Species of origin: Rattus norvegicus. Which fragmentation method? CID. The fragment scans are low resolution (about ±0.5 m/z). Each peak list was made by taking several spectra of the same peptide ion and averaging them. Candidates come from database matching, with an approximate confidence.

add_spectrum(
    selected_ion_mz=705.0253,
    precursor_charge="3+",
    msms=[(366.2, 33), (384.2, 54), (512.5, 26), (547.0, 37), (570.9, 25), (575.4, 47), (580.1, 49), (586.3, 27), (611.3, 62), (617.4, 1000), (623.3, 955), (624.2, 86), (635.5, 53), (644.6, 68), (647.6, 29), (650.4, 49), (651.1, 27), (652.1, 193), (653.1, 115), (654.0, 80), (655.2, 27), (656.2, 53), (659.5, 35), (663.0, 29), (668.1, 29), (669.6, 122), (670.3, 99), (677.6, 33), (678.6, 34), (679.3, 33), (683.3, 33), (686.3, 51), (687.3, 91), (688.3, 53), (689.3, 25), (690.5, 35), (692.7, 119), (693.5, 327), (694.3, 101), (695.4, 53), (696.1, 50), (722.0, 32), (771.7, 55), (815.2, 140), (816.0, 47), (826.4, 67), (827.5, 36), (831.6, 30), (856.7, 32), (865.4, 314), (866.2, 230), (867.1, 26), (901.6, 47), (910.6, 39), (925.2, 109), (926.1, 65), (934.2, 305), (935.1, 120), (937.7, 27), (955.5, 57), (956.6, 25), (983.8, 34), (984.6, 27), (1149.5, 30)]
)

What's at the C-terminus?
That is lysine (K).

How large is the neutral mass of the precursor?
2112.054 Da, found by subtracting 1.00728 from the m/z and multiplying the difference by 3.

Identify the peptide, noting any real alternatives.
#1 FVHTSVHGVGHEFVQSAFK [0.99]

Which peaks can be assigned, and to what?
* 366.2 = b3-18
* 384.2 = b3
* 547.0 = y9(2+)
* 575.4 = y10(2+)
* 623.3 = y17(3+)
* 679.3 = y6
* 722.0 = y13(2+)
* 815.2 = y15(2+)
* 826.4 = y7
* 827.5 = y7 M+1
* 865.4 = b8 or y16(2+)
* 910.6 = b17(2+)
* 925.2 = y17-18(2+)
* 934.2 = y17(2+)
* 955.5 = y8
* 956.6 = y8 M+1
* 1149.5 = y10

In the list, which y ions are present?
y6, y7, y8, y9, y10, y13, y15 and y17.